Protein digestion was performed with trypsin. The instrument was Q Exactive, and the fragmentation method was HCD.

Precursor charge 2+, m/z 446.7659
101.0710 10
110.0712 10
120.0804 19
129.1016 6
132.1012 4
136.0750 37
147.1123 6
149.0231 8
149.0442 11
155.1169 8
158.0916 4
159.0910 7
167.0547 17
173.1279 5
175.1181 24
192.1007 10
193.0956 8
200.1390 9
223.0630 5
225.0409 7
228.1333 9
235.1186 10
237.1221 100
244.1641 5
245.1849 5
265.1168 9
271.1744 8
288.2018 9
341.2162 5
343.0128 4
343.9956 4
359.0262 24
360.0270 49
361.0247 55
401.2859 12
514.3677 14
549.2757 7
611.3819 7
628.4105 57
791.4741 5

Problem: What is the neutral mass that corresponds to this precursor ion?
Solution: It comes to 891.517 Da, via (m/z − 1.00728) × 2.

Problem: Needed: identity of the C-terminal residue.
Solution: Arginine (R).

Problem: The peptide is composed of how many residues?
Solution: Its length is 7 residues.

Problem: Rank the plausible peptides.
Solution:
1. TYNLILR, 99%

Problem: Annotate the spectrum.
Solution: y1+ = 175.1181, y2+ = 288.2018, y3+ = 401.2859, y4+ = 514.3677, y5+ = 628.4105, y6+ = 791.4741, b2+ = 265.1168, y1-NH3+ = 158.0916, y2-NH3+ = 271.1744, y5-NH3+ = 611.3819, a2+ = 237.1221, int(NL-CO) = 200.1390, int(NL) = 228.1333, int(NLI) = 341.2162, imm. Y = 136.0750

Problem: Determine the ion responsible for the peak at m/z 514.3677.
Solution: The ion observed at m/z 514.3677 is y4+. It represents the last 4 residues (LILR), charge 1+.

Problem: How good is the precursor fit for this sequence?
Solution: We calculate m/z 446.7662, so the error is -0.6 ppm.